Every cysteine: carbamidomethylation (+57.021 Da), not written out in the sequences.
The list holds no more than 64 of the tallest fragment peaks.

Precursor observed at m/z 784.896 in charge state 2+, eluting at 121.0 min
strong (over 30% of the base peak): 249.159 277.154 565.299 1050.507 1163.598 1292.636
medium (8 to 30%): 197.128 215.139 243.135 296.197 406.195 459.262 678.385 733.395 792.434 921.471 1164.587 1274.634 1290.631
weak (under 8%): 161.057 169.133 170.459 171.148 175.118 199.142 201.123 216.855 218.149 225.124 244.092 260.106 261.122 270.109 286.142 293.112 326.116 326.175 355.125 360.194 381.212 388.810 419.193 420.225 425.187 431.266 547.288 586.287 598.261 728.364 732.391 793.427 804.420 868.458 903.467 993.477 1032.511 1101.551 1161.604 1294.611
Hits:
- YLELEENLPSYAK (prob. 0.99)
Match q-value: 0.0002 | From protein: Ribonucleoside-diphosphate reductase subunit alpha (nrdA, O66503) | Location: 425-437 | Taxon: Aquifex aeolicus | Measured neutral mass: 1567.777 Da
Marked peaks:
201.123,y2-NH3
215.139,internal LE-CO
218.149,y2
225.124,internal LE-H2O
243.135,internal LE
244.092,internal EN
249.159,a2
277.154,b2
381.212,y3
406.195,b3
419.193,internal PSYA
547.288,y5-H2O
565.299,y5
678.385,y6
792.434,y7
903.467,y8-H2O
921.471,y8
1032.511,y9-H2O
1050.507,y9
1101.551,b9
1163.598,y10
1274.634,y11-H2O
1292.636,y11

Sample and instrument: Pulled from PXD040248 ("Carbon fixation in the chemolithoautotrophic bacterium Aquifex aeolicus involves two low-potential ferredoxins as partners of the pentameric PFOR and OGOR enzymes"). Sampled organism(s): Aquifex aeolicus. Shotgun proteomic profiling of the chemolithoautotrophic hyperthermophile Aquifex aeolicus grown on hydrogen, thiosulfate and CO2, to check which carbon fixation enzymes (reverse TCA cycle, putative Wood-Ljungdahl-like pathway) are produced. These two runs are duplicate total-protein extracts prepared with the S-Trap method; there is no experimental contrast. Sample conditions: strain: VF5; material: cells; medium: SME mineral medium with thiosulfate under H2/CO2; time: late exponential phase; extract: total protein extract (5% SDS), S-Trap digestion. Digestion protease: trypsin. The mass spectrometer used was Q Exactive, with HCD as the fragmentation method.